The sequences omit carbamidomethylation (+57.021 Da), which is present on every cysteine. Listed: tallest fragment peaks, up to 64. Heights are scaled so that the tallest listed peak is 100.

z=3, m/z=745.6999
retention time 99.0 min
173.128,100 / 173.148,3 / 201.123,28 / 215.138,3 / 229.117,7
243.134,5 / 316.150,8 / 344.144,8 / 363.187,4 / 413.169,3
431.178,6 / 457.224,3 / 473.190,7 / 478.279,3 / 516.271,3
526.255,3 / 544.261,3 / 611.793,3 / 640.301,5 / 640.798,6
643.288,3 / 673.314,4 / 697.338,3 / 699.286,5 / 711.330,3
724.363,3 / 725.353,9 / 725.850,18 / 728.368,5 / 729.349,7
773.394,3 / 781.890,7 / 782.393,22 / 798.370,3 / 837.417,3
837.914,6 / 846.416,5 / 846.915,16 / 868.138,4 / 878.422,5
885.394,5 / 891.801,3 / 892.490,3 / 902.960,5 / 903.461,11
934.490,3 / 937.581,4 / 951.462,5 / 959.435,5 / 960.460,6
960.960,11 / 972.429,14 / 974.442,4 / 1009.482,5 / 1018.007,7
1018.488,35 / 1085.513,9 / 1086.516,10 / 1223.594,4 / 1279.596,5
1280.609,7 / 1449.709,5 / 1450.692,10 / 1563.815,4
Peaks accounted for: 173.128 a2, 201.123 b2, 972.429 y9, 960.960 y18(2+) isotope, 903.461 y17(2+) isotope, 1086.516 y10 isotope, 725.353 y14(2+), 1085.513 y10, 316.150 b3, 344.144 int. LDD, 1280.609 y12 isotope, 781.890 y15(2+), 473.190 int. DDLE, 229.117 int. LD, 960.460 y18(2+), 431.178 b4, 640.798 y12(2+) isotope, 837.914 y16-NH3(2+), 1449.709 y14, 846.416 y16(2+), 902.960 y17(2+), 1009.482 y19-NH3(2+), 1279.596 y12, 243.134 int. LE, 951.462 y18-H2O(2+), 885.394 y8, 640.301 y12(2+), 673.314 b6, 363.187 y3, 516.271 a5, 215.138 int. LE-CO, 837.417 y16-H2O(2+), 526.255 b5-H2O, 798.370 y7, 611.793 y11(2+), 413.169 b4-H2O, 773.394 y15-NH3(2+), 544.261 b5, 711.330 y6
Top hit: SLDDLEIGLGHLSSSSFNSEK [90%]
Chemical formula: C95H151N25O37 | Precursor error: +3.4 ppm | Share of listed intensity explained: 65% | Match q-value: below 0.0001 | Protein: LIM domain and actin binding 1 (Lima1, G3HX69) | Location: 230-250 | Order not shown by the fragments: S1-L2, G8-L9, S16-N18, S19-K21

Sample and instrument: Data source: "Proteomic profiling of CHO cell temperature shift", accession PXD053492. Derived from Cricetulus griseus. The protease used was trypsin. Fragment spectra were generated by HCD and measured on Orbitrap Eclipse.